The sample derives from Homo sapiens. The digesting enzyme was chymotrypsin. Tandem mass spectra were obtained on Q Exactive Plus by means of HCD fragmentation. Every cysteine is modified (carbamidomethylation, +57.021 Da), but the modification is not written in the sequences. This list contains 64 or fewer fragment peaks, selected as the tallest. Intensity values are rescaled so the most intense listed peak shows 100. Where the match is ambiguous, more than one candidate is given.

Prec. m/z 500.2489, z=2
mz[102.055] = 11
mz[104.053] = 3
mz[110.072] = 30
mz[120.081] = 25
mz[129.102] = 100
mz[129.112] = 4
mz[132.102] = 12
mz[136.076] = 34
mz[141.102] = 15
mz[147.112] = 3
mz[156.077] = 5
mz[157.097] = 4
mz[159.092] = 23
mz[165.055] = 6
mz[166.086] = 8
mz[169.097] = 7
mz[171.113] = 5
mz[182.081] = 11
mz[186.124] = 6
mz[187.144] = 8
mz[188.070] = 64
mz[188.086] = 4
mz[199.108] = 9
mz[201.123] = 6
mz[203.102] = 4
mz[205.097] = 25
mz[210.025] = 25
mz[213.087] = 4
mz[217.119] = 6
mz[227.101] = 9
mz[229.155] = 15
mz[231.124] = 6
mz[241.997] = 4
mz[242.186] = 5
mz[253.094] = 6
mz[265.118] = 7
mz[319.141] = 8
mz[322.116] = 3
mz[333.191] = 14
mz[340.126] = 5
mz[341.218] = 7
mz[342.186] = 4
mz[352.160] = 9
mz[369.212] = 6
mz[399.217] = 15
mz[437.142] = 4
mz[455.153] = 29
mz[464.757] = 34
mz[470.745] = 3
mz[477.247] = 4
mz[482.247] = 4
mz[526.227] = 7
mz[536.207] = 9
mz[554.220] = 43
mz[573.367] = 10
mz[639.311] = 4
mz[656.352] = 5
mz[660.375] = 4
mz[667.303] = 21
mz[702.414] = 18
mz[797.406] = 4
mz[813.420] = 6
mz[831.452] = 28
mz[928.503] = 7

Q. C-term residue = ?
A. Tryptophan, i.e. W.

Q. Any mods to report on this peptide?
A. Negative.

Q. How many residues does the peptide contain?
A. The peptide has 8 residues.

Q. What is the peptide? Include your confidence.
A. SDHDVIKW (prob. 99%)

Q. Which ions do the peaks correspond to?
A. 205.097 = y(1) +W, 333.191 = y(2) +K, 660.375 = y(5) +DVI, 399.217 = y(6)^2 +H, 340.126 = b(3) +SDH, 455.153 = b(4) +D, 554.220 = b(5) +V, 667.303 = b(6) +I, 322.116 = b(3)-18, 437.142 = b(4)-18, 536.207 = b(5)-18, 526.227 = a(5), 639.311 = a(6), 352.160 = int(HDV), 110.072 = imm(H), 159.092 = imm(W)